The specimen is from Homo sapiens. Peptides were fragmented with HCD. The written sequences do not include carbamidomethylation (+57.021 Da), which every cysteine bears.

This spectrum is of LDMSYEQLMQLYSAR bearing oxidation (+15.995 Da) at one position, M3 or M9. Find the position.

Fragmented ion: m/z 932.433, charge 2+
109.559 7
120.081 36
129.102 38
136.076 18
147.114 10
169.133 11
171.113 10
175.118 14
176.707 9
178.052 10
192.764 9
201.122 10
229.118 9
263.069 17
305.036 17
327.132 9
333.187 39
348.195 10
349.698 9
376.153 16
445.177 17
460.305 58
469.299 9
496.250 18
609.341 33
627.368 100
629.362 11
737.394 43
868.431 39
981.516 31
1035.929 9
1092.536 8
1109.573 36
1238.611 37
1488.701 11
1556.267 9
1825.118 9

Take y7 at 868.431, y9 at 1109.573 and y10 at 1238.611: this evidence fits M3 and not M9. The peptide is LDM[+15.9949]SYEQLMQLYSAR, with the modification on M3.

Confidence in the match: almost certain
Ions assigned: y6 (737.394); y3 (333.187); y7 (868.431); y10 (1238.611); y9 (1109.573); y8 (981.516); immonium Y (136.076); y4 (496.250); b4-H2O (445.177); int DM[+15.9949] (263.069); b3 (376.153); y1 (175.118); y12 (1488.701); a2 (201.122); b2 (229.118)